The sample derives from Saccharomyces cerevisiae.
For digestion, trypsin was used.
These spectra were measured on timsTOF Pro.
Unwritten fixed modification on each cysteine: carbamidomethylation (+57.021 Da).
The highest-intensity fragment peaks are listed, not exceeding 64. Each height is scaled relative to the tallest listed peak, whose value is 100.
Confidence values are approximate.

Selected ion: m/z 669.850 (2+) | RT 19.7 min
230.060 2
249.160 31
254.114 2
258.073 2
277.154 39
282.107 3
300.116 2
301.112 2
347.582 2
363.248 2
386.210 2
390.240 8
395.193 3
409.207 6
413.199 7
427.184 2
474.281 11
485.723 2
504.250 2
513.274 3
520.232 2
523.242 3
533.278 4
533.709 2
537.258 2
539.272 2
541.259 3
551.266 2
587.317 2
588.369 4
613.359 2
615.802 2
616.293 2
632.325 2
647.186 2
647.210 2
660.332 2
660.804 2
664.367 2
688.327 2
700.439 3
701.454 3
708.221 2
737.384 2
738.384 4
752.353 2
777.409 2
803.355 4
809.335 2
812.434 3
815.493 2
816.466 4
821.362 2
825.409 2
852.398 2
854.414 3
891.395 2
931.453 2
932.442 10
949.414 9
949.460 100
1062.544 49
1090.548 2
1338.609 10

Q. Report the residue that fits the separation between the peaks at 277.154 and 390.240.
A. For a gap of 113.086, the match is leucine or isoleucine (L/I), with residue mass 113.084.

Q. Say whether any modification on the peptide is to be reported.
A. No modifications to list.

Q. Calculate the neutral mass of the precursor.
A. 1337.685 Da, found by subtracting 1.00728 from the m/z and multiplying the difference by 2.

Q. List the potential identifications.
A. YIIPDSLQFDK - very strong, 99%

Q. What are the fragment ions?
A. a2 at 249.160, b2 at 277.154, internal-PDS-H2O at 282.107, internal-PDS at 300.116, b3 at 390.240, y3 at 409.207, internal-IPDS at 413.199, y4-NH3 at 520.232, y4 at 537.258, internal-PDSLQ at 541.259, internal-PDSLQF at 688.327, y6 at 737.384, y7 at 852.398, y8-H2O at 931.453, y8-NH3 at 932.442, y8 at 949.460, y9 at 1062.544

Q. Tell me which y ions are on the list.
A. y3, y4, y6, y7, y8 and y9.

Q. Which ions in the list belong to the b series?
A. b2 and b3.

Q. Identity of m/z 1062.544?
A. For m/z 1062.544, the assignment is y9: the last 9 residues (IPDSLQFDK), charge 1+.